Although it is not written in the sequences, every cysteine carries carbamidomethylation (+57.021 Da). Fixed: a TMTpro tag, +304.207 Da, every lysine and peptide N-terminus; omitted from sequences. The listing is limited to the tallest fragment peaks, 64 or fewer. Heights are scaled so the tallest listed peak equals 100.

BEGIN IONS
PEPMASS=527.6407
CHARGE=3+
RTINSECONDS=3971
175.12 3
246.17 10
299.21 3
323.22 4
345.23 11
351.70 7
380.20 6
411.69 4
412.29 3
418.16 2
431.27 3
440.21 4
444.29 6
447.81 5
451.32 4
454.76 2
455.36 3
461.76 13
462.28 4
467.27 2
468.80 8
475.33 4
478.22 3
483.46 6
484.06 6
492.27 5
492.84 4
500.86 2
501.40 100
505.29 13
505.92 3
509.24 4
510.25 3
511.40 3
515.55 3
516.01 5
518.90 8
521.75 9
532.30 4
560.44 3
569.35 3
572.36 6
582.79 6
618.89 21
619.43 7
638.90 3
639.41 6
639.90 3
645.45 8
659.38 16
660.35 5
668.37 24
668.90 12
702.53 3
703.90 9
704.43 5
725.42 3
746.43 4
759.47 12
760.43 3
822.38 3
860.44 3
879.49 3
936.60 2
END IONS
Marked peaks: 175.12 [y1 +R]; 246.17 [y2 +A]; 345.23 [y3 +V]; 444.29 [y4 +V]; 572.36 [y5 +Q]; 659.38 [y6 +S]; 822.38 [y7 +Y]; 411.69 [y7++]; 879.49 [y8 +G]; 440.21 [y8++]; 936.60 [y9 +G]; 468.80 [y9++]; 475.33 [b2 +AV]; 532.30 [b3 +G]; 645.45 [b4 +L]; 702.53 [b5 +G]; 759.47 [b6 +G]; 380.20 [b6++]; 461.76 [b7++ +Y]; 505.29 [b8++ +S]; 569.35 [b9++ +Q]; 618.89 [b10++ +V]; 668.37 [b11++ +V]; 703.90 [b12++ +A]; 521.75 [prec-H2O+++]; 660.35 [y6 isotope]; 760.43 [b6 isotope]
Match: AVGLGGYSQVVAR (confidence 99%)
Mass error: -0.3 ppm | Cleavages seen: 11 of 12 | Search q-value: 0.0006 | Neutral mass: 1579.900 Da | Order not fixed by the main ion series: A1-V2

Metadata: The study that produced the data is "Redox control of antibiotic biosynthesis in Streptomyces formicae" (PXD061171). The biological source of the sample is Streptomyces formicae. Experimental condition: material: whole-cell biomass; medium: SFM agar; time: 5 days growth. The enzyme used for digestion was trypsin. Instrument = Orbitrap Eclipse; fragmentation = CID. The fragment scans are low resolution (about ±0.5 m/z).